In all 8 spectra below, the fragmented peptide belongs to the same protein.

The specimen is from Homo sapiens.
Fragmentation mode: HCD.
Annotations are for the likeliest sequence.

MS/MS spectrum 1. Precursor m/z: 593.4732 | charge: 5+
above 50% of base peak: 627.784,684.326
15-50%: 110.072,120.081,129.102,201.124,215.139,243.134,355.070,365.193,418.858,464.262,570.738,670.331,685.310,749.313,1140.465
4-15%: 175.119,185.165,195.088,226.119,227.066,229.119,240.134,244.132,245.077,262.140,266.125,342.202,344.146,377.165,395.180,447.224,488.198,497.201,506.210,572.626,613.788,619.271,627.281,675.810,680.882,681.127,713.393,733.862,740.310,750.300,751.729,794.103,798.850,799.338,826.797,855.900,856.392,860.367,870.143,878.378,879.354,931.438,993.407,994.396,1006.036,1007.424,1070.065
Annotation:
| m/z | ion |
|---|---|
| 262.140 | y(2) |
| 377.165 | y(3) |
| 506.210 | y(4) |
| 878.378 | y(7) |
| 993.407 | y(8) |
| 497.201 | y(8)++ |
| 1140.465 | y(9) |
| 570.738 | y(9)++ |
| 627.281 | y(10)++ |
| 749.313 | y(12)++ |
| 798.850 | y(13)++ |
| 195.088 | b(2) |
| 266.125 | b(3) |
| 365.193 | b(4) |
| 464.262 | b(5) |
| 931.438 | b(9) |
| 395.180 | b(11)+++ |
| 627.784 | b(12)++ |
| 418.858 | b(12)+++ |
| 684.326 | b(13)++ |
| 733.862 | b(14)++ |
| 855.900 | b(16)++ |
| 244.132 | y(2)-H2O |
| 488.198 | y(4)-H2O |
| 860.367 | y(7)-H2O |
| 740.310 | y(12)-H2O++ |
| 619.271 | b(12)-NH3++ |
| 675.810 | b(13)-NH3++ |
| 201.124 | internal VE-CO |
| 227.066 | internal ED-H2O |
| 229.119 | internal VE |
| 245.077 | internal ED |
| 342.202 | internal LVE |
| 344.146 | internal VED |
| 110.072 | imm. H |
| 120.081 | imm. F |
Candidate: HGAVVNESHHDALVEDIFDKEDEDKD (0.99)

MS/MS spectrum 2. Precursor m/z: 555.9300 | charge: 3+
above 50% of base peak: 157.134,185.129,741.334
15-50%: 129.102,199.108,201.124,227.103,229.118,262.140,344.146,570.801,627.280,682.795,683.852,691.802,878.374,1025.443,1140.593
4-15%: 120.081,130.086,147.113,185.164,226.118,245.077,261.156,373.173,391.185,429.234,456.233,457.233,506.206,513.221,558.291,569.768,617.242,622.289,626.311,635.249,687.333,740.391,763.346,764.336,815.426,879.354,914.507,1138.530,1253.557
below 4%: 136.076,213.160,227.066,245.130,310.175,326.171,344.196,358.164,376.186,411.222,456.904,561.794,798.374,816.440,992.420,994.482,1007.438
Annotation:
| m/z | ion |
|---|---|
| 147.113 | y(1) |
| 262.140 | y(2) |
| 391.185 | y(3) |
| 506.206 | y(4) |
| 635.249 | y(5) |
| 763.346 | y(6) |
| 878.374 | y(7) |
| 1025.443 | y(8) |
| 513.221 | y(8)++ |
| 1138.530 | y(9) |
| 569.768 | y(9)++ |
| 1253.557 | y(10) |
| 627.280 | y(10)++ |
| 691.802 | y(11)++ |
| 741.334 | y(12)++ |
| 185.129 | b(2) |
| 129.102 | y(1)-H2O |
| 130.086 | y(1)-NH3 |
| 373.173 | y(3)-H2O |
| 617.242 | y(5)-H2O |
| 1007.438 | y(8)-H2O |
| 682.795 | y(11)-H2O++ |
| 157.134 | a(2) |
| 185.164 | internal LV-CO |
| 201.124 | internal VE-CO |
| 213.160 | internal LV |
| 227.066 | internal ED-H2O |
| 229.118 | internal VE |
| 245.077 | internal ED |
| 344.146 | internal VED |
| 358.164 | internal EDI |
| 376.186 | internal DIF |
| 457.233 | internal LVED |
| 120.081 | imm. F |
Candidate: ALVEDIFDKEDEDK (0.90)

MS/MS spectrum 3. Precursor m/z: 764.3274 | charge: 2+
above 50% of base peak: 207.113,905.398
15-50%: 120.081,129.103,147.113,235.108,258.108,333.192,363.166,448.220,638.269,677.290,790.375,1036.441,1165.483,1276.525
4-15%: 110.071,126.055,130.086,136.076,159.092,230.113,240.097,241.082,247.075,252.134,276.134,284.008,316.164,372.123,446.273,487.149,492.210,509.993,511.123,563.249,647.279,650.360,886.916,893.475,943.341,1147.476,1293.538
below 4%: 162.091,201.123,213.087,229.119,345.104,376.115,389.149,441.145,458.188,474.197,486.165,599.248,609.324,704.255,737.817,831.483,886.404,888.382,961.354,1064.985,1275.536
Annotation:
| m/z | ion |
|---|---|
| 147.113 | y(1) |
| 333.192 | y(2) |
| 448.220 | y(3) |
| 563.249 | y(4) |
| 677.290 | y(5) |
| 790.375 | y(6) |
| 905.398 | y(7) |
| 1036.441 | y(8) |
| 1165.483 | y(9) |
| 1293.538 | y(10) |
| 647.279 | y(10)++ |
| 235.108 | b(2) |
| 363.166 | b(3) |
| 492.210 | b(4) |
| 129.103 | y(1)-H2O |
| 130.086 | y(1)-NH3 |
| 316.164 | y(2)-NH3 |
| 888.382 | y(7)-NH3 |
| 1147.476 | y(9)-H2O |
| 1275.536 | y(10)-H2O |
| 1276.525 | y(10)-NH3 |
| 638.269 | y(10)-H2O++ |
| 474.197 | b(4)-H2O |
| 207.113 | a(2) |
| 201.123 | internal DL-CO |
| 229.119 | internal DL |
| 230.113 | internal QE-CO |
| 240.097 | internal QE-H2O |
| 247.075 | internal MD |
| 258.108 | internal QE |
| 276.134 | internal FQ |
| 345.104 | internal NDD |
| 376.115 | internal EMD |
| 389.149 | internal QEM |
| 458.188 | internal DLND |
| 120.081 | imm. F |
| 159.092 | imm. W |
Candidate: SFQEMDLNDDWK (0.99)

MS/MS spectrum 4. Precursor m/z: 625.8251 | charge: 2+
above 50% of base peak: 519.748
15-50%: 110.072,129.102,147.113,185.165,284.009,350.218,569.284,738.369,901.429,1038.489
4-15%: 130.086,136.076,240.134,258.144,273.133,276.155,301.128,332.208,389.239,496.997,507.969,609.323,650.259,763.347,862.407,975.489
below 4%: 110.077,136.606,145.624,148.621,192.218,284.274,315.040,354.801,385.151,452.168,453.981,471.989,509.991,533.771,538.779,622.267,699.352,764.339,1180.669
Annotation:
| m/z | ion |
|---|---|
| 147.113 | y(1) |
| 276.155 | y(2) |
| 389.239 | y(3) |
| 609.323 | y(5) |
| 738.369 | y(6) |
| 901.429 | y(7) |
| 1038.489 | y(8) |
| 519.748 | y(8)++ |
| 569.284 | y(9)++ |
| 350.218 | b(3) |
| 699.352 | b(6) |
| 862.407 | b(7) |
| 975.489 | b(8) |
| 129.102 | y(1)-H2O |
| 130.086 | y(1)-NH3 |
| 258.144 | y(2)-H2O |
| 332.208 | b(3)-H2O |
| 185.165 | a(2) |
| 273.133 | internal HY-CO |
| 301.128 | internal HY |
| 110.072 | imm. H |
| 136.076 | imm. Y |
Candidate: LVHYEGYLEK (0.99)

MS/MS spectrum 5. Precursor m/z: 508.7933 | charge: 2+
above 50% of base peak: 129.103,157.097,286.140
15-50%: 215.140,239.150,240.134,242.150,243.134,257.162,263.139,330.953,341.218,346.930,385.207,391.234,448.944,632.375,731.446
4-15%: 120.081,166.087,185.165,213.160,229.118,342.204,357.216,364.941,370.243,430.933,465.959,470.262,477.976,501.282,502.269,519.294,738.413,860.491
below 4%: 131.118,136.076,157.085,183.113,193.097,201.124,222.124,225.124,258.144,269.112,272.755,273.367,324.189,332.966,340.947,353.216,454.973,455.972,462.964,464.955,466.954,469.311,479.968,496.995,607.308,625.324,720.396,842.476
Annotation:
| m/z | ion |
|---|---|
| 166.087 | y(1) |
| 263.139 | y(2) |
| 391.234 | y(3) |
| 519.294 | y(4) |
| 632.375 | y(5) |
| 731.446 | y(6) |
| 860.491 | y(7) |
| 157.097 | b(1) |
| 286.140 | b(2) |
| 385.207 | b(3) |
| 501.282 | y(4)-H2O |
| 502.269 | y(4)-NH3 |
| 842.476 | y(7)-H2O |
| 129.103 | a(1) |
| 258.144 | a(2) |
| 357.216 | a(3) |
| 185.165 | internal VL-CO |
| 201.124 | internal EV-CO |
| 213.160 | internal VL |
| 229.118 | internal EV |
| 242.150 | internal LQ |
| 257.162 | internal QK |
| 341.218 | internal VLQ |
| 342.204 | internal EVL |
| 370.243 | internal LQK |
| 469.311 | internal VLQK |
| 470.262 | internal EVLQ |
| 120.081 | imm. F |
Candidate: [Carbamyl]-IEVLQKPF (0.99)

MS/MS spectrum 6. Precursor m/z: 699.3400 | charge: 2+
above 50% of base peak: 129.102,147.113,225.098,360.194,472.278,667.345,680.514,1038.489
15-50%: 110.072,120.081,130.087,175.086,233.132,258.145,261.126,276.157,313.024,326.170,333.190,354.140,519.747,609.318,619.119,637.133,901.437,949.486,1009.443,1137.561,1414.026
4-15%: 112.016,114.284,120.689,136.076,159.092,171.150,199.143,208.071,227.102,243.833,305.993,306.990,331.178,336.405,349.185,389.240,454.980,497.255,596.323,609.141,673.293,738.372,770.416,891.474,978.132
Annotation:
| m/z | ion |
|---|---|
| 147.113 | y(1) |
| 276.157 | y(2) |
| 389.240 | y(3) |
| 609.318 | y(5) |
| 738.372 | y(6) |
| 901.437 | y(7) |
| 1038.489 | y(8) |
| 519.747 | y(8)++ |
| 1137.561 | y(9) |
| 261.126 | b(2) |
| 360.194 | b(3) |
| 497.255 | b(4) |
| 1009.443 | b(8) |
| 129.102 | y(1)-H2O |
| 130.087 | y(1)-NH3 |
| 258.145 | y(2)-H2O |
| 596.323 | b(5)-CH4SO |
| 233.132 | a(2) |
| 667.345 | precursor-CH4SO++ |
| 110.072 | imm. H |
| 136.076 | imm. Y |
Candidate: M[Oxidation]LVHYEGYLEK (0.99)

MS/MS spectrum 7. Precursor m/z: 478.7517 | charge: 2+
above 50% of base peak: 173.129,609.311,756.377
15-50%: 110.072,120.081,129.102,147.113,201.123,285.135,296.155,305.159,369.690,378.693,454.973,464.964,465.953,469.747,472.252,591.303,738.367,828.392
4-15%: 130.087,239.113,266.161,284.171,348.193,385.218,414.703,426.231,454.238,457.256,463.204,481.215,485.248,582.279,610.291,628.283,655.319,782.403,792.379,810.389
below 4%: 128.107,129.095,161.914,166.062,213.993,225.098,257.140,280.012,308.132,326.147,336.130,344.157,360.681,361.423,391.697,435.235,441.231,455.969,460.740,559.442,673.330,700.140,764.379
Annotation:
| m/z | ion |
|---|---|
| 147.113 | y(1) |
| 284.171 | y(2) |
| 385.218 | y(3) |
| 472.252 | y(4) |
| 609.311 | y(5) |
| 305.159 | y(5)++ |
| 756.377 | y(6) |
| 378.693 | y(6)++ |
| 435.235 | y(7)++ |
| 201.123 | b(2) |
| 348.193 | b(3) |
| 485.248 | b(4) |
| 673.330 | b(6) |
| 810.389 | b(7) |
| 129.102 | y(1)-H2O |
| 130.087 | y(1)-NH3 |
| 266.161 | y(2)-H2O |
| 454.238 | y(4)-H2O |
| 591.303 | y(5)-H2O |
| 296.155 | y(5)-H2O++ |
| 738.367 | y(6)-H2O |
| 369.690 | y(6)-H2O++ |
| 426.231 | y(7)-H2O++ |
| 655.319 | b(6)-H2O |
| 792.379 | b(7)-H2O |
| 173.129 | a(2) |
| 457.256 | a(4) |
| 469.747 | precursor-H2O++ |
| 225.098 | internal HS |
| 239.113 | internal TH |
| 257.140 | internal FH-CO |
| 285.135 | internal FH |
| 326.147 | internal HST |
| 463.204 | internal HSTH |
| 110.072 | imm. H |
| 120.081 | imm. F |
Candidate: SLFHSTHK (0.99)

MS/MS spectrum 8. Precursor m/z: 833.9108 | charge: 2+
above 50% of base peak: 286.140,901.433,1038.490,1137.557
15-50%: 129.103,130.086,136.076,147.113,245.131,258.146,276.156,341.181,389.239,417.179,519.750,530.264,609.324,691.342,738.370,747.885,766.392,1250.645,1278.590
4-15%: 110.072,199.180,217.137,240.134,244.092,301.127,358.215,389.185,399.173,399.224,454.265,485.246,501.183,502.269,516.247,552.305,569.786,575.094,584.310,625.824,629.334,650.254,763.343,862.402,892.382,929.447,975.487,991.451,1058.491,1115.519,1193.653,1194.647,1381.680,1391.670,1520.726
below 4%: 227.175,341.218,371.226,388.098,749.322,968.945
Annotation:
| m/z | ion |
|---|---|
| 147.113 | y(1) |
| 276.156 | y(2) |
| 389.239 | y(3) |
| 552.305 | y(4) |
| 609.324 | y(5) |
| 738.370 | y(6) |
| 901.433 | y(7) |
| 1038.490 | y(8) |
| 519.750 | y(8)++ |
| 1137.557 | y(9) |
| 1250.645 | y(10) |
| 625.824 | y(10)++ |
| 1381.680 | y(11) |
| 691.342 | y(11)++ |
| 747.885 | y(12)++ |
| 286.140 | b(3) |
| 417.179 | b(4) |
| 530.264 | b(5) |
| 629.334 | b(6) |
| 766.392 | b(7) |
| 929.447 | b(8) |
| 1058.491 | b(9) |
| 1115.519 | b(10) |
| 1278.590 | b(11) |
| 1391.670 | b(12) |
| 1520.726 | b(13) |
| 129.103 | y(1)-H2O |
| 130.086 | y(1)-NH3 |
| 371.226 | y(3)-H2O |
| 399.173 | b(4)-H2O |
| 258.146 | a(3) |
| 389.185 | a(4) |
| 502.269 | a(5) |
| 217.137 | internal LM-CO |
| 245.131 | internal LM |
| 301.127 | internal HY |
| 358.215 | internal LML |
| 110.072 | imm. H |
| 136.076 | imm. Y |
Candidate: GDLMLVHYEGYLEK (0.99)

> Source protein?
Peptidyl-prolyl cis-trans isomerase FKBP14 (FKBP14, Q9NWM8).

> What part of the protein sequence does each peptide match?
IEVLQKPF (29-36), GDLMLVHYEGYLEK (45-58), MLVHYEGYLEK (48-58), LVHYEGYLEK (49-58), SLFHSTHK (61-68), SFQEMDLNDDWK (143-154), HGAVVNESHHDALVEDIFDKEDEDKD (171-196), ALVEDIFDKEDEDK (182-195).

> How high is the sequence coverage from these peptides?
The peptides include 68 of the 211 residues of the protein (32%).